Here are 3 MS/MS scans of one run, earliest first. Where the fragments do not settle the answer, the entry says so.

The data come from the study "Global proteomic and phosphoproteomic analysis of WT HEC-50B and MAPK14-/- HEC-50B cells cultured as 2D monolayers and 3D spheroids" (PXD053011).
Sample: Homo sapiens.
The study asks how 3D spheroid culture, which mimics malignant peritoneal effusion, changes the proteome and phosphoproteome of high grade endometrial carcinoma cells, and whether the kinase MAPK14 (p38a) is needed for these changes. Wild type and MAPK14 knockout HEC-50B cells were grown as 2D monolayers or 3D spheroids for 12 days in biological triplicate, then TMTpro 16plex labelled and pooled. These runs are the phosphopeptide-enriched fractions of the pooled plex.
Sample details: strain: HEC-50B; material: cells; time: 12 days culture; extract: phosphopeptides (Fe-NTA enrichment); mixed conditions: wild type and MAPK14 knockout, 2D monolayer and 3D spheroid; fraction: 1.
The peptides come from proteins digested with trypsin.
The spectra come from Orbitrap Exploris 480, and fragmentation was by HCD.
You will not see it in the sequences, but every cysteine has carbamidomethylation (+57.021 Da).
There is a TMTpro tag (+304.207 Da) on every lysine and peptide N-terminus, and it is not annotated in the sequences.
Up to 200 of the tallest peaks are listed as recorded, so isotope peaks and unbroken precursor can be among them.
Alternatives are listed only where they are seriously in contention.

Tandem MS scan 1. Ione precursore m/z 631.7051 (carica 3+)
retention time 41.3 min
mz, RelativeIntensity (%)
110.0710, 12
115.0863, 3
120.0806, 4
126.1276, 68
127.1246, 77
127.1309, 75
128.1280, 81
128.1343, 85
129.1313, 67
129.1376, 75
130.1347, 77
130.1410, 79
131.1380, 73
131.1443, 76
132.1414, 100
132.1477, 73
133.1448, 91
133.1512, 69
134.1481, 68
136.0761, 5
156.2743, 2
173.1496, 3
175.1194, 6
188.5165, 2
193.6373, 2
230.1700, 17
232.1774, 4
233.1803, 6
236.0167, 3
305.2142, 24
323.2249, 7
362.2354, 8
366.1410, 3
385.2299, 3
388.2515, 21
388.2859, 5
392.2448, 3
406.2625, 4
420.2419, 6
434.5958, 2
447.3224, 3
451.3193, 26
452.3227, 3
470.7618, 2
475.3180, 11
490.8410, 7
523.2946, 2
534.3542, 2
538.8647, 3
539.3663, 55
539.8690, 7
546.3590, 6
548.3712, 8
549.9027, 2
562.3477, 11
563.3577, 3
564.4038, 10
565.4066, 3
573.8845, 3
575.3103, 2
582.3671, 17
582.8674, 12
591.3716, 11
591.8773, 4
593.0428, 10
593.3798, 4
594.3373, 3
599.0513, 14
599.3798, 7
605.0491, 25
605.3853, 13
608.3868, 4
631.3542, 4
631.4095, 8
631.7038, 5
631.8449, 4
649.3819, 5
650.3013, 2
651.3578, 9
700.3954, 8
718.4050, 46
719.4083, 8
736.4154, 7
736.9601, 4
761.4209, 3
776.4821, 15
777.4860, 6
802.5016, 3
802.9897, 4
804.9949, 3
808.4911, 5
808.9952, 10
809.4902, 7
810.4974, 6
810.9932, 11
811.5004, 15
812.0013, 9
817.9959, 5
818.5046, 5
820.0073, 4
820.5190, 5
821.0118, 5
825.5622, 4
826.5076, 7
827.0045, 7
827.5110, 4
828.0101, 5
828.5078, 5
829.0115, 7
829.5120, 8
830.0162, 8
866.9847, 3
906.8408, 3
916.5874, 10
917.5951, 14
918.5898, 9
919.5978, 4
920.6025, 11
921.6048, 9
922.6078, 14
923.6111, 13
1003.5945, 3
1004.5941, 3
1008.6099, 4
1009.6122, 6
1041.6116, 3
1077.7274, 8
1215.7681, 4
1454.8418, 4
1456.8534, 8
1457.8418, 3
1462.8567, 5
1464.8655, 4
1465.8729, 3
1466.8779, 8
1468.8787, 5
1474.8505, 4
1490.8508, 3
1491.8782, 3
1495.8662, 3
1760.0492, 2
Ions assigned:
- y1, 451.3193
- y3^2, 490.8410
- y4, 1077.7274
- y4^2, 539.3663
- b1, 362.2354
- b2, 475.3180
- b3, 562.3477
- b4, 649.3819
- b5-H3PO4, 718.4050
- a2, 447.3224
- a3, 534.3542
- p-H3PO4^3, 599.0513
- p^3, 631.7038
- whole tag, 305.2142
- tag reporter, 126.1276
- tag reporter, 127.1246
- tag reporter, 127.1309
- tag reporter, 128.1280
- tag reporter, 128.1343
- tag reporter, 129.1313
- tag reporter, 129.1376
- tag reporter, 130.1347
- tag reporter, 130.1410
- tag reporter, 131.1380
- tag reporter, 131.1443
- tag reporter, 132.1414
- tag reporter, 132.1477
- tag reporter, 133.1448
- tag reporter, 133.1512
- tag reporter, 134.1481
- y1+i, 452.3227
- y4^2+i, 539.8690
- b5-H3PO4+i, 719.4083
Putative IDs:
#1 GLSSS[+79.9663]PPKK | 0.98
PTMs: phosphorylation on S5
Calculated monoisotopic mass: 1892.0954 Da
Explained intensity: 69%
Protein match: UBX domain-containing protein 7 (UBXN7, O94888)
Observed mass: 1892.093 Da

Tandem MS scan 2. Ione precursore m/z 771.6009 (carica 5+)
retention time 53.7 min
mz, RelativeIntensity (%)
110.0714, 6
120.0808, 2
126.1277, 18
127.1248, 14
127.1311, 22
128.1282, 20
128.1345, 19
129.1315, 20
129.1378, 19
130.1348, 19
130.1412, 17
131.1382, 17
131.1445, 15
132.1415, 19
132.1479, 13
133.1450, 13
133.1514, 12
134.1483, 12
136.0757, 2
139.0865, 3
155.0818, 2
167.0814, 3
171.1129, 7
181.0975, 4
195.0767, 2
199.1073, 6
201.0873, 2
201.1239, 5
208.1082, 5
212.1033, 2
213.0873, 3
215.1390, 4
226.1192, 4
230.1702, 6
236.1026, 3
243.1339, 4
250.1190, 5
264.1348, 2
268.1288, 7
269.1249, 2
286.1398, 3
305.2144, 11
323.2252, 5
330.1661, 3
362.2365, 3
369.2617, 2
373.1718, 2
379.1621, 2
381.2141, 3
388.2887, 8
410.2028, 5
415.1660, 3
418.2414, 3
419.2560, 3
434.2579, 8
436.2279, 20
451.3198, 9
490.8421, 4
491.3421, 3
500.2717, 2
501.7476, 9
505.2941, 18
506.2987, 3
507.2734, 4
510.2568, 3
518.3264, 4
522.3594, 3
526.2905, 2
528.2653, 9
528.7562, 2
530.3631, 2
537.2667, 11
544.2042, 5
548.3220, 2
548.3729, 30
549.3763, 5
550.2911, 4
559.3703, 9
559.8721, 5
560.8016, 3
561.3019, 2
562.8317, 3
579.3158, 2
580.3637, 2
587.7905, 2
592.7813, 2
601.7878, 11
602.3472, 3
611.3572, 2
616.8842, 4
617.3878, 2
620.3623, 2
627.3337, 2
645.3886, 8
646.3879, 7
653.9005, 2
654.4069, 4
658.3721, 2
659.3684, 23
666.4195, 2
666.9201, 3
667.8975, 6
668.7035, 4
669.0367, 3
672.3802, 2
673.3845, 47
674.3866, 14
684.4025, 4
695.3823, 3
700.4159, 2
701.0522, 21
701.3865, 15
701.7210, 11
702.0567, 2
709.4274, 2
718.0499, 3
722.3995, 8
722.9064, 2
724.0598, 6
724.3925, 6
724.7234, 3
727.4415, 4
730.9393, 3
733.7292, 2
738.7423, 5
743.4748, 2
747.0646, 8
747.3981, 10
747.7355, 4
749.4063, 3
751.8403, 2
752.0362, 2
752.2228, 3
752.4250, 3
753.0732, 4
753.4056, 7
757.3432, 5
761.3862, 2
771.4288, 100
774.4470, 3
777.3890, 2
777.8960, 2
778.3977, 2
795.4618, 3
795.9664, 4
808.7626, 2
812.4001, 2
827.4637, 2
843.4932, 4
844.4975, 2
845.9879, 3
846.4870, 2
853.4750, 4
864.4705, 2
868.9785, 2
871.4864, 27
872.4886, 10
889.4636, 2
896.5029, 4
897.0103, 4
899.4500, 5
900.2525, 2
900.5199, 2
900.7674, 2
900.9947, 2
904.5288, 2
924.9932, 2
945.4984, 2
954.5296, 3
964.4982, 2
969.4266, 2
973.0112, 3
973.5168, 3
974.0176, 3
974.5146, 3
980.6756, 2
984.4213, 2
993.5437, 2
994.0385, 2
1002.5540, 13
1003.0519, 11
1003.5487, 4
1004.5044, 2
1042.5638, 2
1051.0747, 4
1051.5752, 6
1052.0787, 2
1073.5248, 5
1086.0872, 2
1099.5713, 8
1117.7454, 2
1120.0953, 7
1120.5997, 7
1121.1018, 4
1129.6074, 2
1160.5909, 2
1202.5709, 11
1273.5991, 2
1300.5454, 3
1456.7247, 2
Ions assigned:
- y1, 451.3198
- y2, 548.3729
- y3, 980.6756
- y3^2, 490.8421
- y4^2, 559.3703
- y5^2, 616.8842
- y6^2, 666.4195
- y7^2, 730.9393
- y8^2, 795.4618
- y9^2, 845.9879
- y10^2, 896.5029
- y12^2, 1002.5540
- y12^3, 668.7035
- y13^2, 1051.0747
- y13^3, 701.0522
- b1, 434.2579
- b2, 505.2941
- b3, 602.3472
- b4, 673.3845
- b6, 871.4864
- y2-H2O, 530.3631
- y12-H2O^2, 993.5437
- y13-NH3^2, 1042.5638
- b5-H2O, 752.4250
- b6-H2O, 853.4750
- b8-H2O, 1051.5752
- a4, 645.3886
- a6, 843.4932
- internal PTS-H2O, 268.1288
- internal PTS, 286.1398
- internal SLE, 330.1661
- internal PTSLE, 528.2653
- internal PTSLEV, 627.3337
- imm(H), 110.0714
- whole tag, 305.2144
- tag reporter, 126.1277
- tag reporter, 127.1248
- tag reporter, 127.1311
- tag reporter, 128.1282
- tag reporter, 128.1345
- tag reporter, 129.1315
- tag reporter, 129.1378
- tag reporter, 130.1348
- tag reporter, 130.1412
- tag reporter, 131.1382
- tag reporter, 131.1445
- tag reporter, 132.1415
- tag reporter, 132.1479
- tag reporter, 133.1450
- tag reporter, 133.1514
- tag reporter, 134.1483
- y3^2+i, 491.3421
- b2+i, 506.2987
- y2+i, 549.3763
- y4^2+i, 559.8721
- y5^2+i, 617.3878
- a4+i, 646.3879
- y6^2+i, 666.9201
- y12^3+i, 669.0367
- b4+i, 674.3866
- y13^3+i, 701.3865
- y13^3+2i, 701.7210
- y13^3+3i, 702.0567
- y8^2+i, 795.9664
- a6+i, 844.4975
- y9^2+i, 846.4870
- b6+i, 872.4886
- y10^2+i, 897.0103
- y12-H2O^2+i, 994.0385
- y12^2+i, 1003.0519
- y12^2+2i, 1003.5487
Putative IDs:
#1 EAPAPTPTSLEVSS[+79.9663]PPDTTEEVDHKPK at M+2 | 0.60
#2 EAPAPTPT[+79.9663]SLEVSSPPDTTEEVDHKPK at M+2 | 0.15
#3 EAPAPTPTSLEVS[+79.9663]SPPDTTEEVDHKPK at M+2 | 0.15
#4 EAPAPTPTS[+79.9663]LEVSSPPDTTEEVDHKPK at M+2 | 0.05
Protein match: Na(+)/H(+) exchange regulatory cofactor NHE-RF3 (PDZK1, Q5T2W1)
Observed mass: 3852.968 Da (M+2 peak)

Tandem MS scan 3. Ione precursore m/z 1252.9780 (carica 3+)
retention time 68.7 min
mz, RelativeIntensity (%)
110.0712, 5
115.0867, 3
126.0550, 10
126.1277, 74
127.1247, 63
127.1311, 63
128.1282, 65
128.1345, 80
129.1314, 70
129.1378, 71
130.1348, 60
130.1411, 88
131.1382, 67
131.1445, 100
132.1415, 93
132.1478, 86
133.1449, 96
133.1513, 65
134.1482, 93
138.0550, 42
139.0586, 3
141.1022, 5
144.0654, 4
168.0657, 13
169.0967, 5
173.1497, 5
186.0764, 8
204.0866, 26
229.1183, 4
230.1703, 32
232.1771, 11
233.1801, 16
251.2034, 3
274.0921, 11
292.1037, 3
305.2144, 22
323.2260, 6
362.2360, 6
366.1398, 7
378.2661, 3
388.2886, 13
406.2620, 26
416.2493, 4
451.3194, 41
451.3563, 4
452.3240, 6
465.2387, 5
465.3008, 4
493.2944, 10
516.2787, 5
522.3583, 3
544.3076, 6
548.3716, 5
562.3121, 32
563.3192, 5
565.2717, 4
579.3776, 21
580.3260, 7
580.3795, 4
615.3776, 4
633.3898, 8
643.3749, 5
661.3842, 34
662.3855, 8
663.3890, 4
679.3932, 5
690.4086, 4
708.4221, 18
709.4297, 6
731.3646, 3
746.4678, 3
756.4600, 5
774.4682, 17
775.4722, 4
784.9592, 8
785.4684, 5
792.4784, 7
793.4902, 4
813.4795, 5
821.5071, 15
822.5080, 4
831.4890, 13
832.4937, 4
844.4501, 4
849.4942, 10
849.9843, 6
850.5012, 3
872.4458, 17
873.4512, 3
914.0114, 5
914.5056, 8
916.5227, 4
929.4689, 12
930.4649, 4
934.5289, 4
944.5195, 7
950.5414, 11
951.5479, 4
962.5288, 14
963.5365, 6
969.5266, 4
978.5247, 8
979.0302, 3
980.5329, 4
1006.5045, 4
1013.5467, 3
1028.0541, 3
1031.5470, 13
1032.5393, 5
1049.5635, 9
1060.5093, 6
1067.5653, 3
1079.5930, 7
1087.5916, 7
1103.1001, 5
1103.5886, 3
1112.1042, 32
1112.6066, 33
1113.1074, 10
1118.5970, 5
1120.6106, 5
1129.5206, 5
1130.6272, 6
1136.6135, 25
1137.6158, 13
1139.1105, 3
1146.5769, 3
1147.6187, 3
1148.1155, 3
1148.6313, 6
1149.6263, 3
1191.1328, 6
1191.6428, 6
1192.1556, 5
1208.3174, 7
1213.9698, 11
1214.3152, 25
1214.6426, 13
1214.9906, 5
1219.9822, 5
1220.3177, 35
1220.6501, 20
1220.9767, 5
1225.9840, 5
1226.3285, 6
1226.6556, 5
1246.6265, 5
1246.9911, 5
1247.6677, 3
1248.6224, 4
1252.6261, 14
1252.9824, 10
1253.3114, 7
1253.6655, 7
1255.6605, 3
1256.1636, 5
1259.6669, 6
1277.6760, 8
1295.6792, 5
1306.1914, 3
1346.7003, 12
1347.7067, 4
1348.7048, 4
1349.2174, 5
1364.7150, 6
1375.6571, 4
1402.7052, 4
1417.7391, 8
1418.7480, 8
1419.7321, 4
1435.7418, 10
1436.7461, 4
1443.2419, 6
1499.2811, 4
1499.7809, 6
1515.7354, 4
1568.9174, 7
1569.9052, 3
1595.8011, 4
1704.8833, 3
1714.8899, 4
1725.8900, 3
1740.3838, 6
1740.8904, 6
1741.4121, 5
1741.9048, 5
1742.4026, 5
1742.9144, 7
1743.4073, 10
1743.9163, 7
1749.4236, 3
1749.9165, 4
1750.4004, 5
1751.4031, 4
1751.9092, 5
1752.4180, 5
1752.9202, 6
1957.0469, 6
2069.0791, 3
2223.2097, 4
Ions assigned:
- y1, 451.3194
- y2, 579.3776
- y3, 708.4221
- y4, 821.5071
- y5, 950.5414
- y6, 1079.5930
- y7, 1136.6135
- y8, 1568.9174
- y8^2, 784.9592
- y10^2, 914.0114
- y11^2, 978.5247
- y12^2, 1028.0541
- y14, 2223.2097
- y14^2, 1112.1042
- y15^2, 1147.6187
- y16^2, 1191.1328
- y17^2, 1255.6605
- y19^2, 1348.7048
- y22^2, 1499.2811
- b1, 406.2620
- b2, 493.2944
- b5, 872.4458
- b6, 929.4689
- b7, 1060.5093
- b10, 1375.6571
- y3-H2O, 690.4086
- y7-H2O, 1118.5970
- y11-H2O^2, 969.5266
- y14-H2O^2, 1103.1001
- y15-NH3^2, 1139.1105
- b3-H3PO4, 562.3121
- b4-H3PO4, 661.3842
- b5-H3PO4, 774.4682
- b6-H3PO4, 831.4890
- b7-H3PO4, 962.5288
- b8-H3PO4, 1049.5635
- b8-H2O, 1129.5206
- b9-H3PO4, 1148.6313
- b10-H3PO4, 1277.6760
- b11-H3PO4, 1364.7150
- b12-H3PO4, 1435.7418
- a1, 378.2661
- a2, 465.3008
- a5, 844.4501
- p-H3PO4^3, 1219.9822
- internal AP-CO, 141.1022
- internal AP, 169.0967
- internal VE, 229.1183
- whole tag, 305.2144
- tag reporter, 126.1277
- tag reporter, 127.1247
- tag reporter, 127.1311
- tag reporter, 128.1282
- tag reporter, 128.1345
- tag reporter, 129.1314
- tag reporter, 129.1378
- tag reporter, 130.1348
- tag reporter, 130.1411
- tag reporter, 131.1382
- tag reporter, 131.1445
- tag reporter, 132.1415
- tag reporter, 132.1478
- tag reporter, 133.1449
- tag reporter, 133.1513
- tag reporter, 134.1482
- y1+i, 452.3240
- b3-H3PO4+i, 563.3192
- y2+i, 580.3795
- b4-H3PO4+i, 662.3855
- b4-H3PO4+2i, 663.3890
- y3+i, 709.4297
- b5-H3PO4+i, 775.4722
- y4+i, 822.5080
- b6-H3PO4+i, 832.4937
- b5+i, 873.4512
- y10^2+i, 914.5056
- b6+i, 930.4649
- y5+i, 951.5479
- b7-H3PO4+i, 963.5365
- y11^2+i, 979.0302
- y14^2+i, 1112.6066
- y14^2+2i, 1113.1074
- y7+i, 1137.6158
- y15^2+i, 1148.1155
- b9-H3PO4+i, 1149.6263
- y16^2+i, 1191.6428
- p-H3PO4^3+i, 1220.3177
- p-H3PO4^3+2i, 1220.6501
- p-H3PO4^3+3i, 1220.9767
- y17^2+i, 1256.1636
- y19^2+i, 1349.2174
- b12-H3PO4+i, 1436.7461
- y22^2+i, 1499.7809
Putative IDs:
#1 TSS[+79.9663]VLGMSVESAPAVEEEKGEELEQK at M+1 | 0.98
PTMs: phosphorylation on S3
Calculated monoisotopic mass: 3754.9046 Da
Explained intensity: 73%
Protein match: TP53-binding protein 1 (TP53BP1, Q12888)
Observed mass: 3755.912 Da (M+1 peak)